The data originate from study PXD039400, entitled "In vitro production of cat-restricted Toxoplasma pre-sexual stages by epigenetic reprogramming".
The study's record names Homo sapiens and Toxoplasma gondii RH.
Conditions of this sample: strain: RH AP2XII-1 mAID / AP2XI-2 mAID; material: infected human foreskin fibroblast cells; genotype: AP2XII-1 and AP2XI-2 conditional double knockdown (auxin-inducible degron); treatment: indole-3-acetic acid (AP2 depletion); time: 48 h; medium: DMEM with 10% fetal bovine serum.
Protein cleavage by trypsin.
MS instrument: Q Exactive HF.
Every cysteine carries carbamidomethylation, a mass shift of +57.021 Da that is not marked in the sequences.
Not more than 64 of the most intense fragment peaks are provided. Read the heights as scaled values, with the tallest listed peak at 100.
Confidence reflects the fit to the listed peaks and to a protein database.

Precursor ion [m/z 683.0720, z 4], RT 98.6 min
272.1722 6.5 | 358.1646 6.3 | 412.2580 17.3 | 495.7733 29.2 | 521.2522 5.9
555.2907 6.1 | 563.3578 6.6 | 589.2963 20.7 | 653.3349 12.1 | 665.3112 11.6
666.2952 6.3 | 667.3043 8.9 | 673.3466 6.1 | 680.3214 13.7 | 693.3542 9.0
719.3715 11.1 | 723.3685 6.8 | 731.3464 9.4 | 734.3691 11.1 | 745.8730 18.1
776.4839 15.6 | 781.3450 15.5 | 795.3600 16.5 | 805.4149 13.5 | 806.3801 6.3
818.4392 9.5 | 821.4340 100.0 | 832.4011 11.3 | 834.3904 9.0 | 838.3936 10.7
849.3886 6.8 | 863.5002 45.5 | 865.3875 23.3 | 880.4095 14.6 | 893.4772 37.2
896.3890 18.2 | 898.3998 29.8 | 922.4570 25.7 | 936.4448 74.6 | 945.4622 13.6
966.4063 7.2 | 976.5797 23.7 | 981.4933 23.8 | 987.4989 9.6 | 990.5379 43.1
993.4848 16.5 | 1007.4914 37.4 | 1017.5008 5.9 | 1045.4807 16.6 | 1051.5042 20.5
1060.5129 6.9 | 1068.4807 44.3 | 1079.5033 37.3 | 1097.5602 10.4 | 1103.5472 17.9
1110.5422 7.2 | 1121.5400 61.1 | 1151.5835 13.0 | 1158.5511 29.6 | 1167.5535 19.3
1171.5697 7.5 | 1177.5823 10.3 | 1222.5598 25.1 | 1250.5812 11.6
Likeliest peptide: VIM[+15.9949]SAPPKDDTPM[+15.9949]FVMGVNNDQYK
Posterior probability: 90%
Could also be: -
Modified residues: oxidation on M3 and oxidation on M13 | Molecular formula: C118H185N29O39S3 | Theoretical neutral mass: 2728.2547 Da | Mass error: +1.5 ppm | Bonds covered: 6 of 23 | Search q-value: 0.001 | Order not fixed by the main ion series: V1-T11, P12-F14, M16-G17, N20-K24
Annotation: 667.3043 [y(5)], 781.3450 [y(6)], 880.4095 [y(7)], 1068.4807 [y(9)], 1167.5535 [y(10)], 1171.5697 [b(11)]